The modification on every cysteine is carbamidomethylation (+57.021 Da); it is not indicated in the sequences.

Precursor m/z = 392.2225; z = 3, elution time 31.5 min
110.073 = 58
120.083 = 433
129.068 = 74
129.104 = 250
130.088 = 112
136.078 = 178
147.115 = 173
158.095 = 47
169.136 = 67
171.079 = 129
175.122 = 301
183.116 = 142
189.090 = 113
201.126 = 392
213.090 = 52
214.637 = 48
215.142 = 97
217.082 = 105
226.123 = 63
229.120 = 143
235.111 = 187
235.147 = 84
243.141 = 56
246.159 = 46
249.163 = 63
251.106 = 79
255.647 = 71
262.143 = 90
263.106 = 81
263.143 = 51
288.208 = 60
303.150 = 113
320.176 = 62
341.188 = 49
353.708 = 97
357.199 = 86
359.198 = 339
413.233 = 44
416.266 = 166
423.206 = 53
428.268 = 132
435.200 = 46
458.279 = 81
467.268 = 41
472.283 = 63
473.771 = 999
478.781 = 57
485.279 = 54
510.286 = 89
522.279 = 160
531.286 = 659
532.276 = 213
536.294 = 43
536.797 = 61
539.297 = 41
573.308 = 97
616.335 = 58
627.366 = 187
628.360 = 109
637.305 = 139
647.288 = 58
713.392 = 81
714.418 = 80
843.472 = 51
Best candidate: LDYRPNAVAR (very strong)
Modifications: none
Calculated mass: 1173.6255 Da
Explained intensity: 39%
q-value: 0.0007
Measured neutral mass: 1173.646 Da
Assignments: 473.771: y8 2+ | 531.286: y9 2+ | 201.126: a2 | 175.122: y1 | 627.366: y6 | 136.078: immonium Y | 416.266: y4 | 522.279: y9-H2O 2+ | 229.120: b2 | 158.095: y1-NH3 | 246.159: y2

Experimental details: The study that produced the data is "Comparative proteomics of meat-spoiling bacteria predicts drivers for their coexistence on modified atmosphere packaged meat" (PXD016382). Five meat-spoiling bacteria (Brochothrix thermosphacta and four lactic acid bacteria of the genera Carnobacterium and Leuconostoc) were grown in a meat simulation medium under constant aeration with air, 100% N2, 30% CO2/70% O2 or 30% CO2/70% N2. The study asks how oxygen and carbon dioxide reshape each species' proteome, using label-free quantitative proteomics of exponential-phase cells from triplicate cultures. Peptides were generated by digestion with trypsin. Instrument: Q Exactive HF-X; fragmentation: HCD.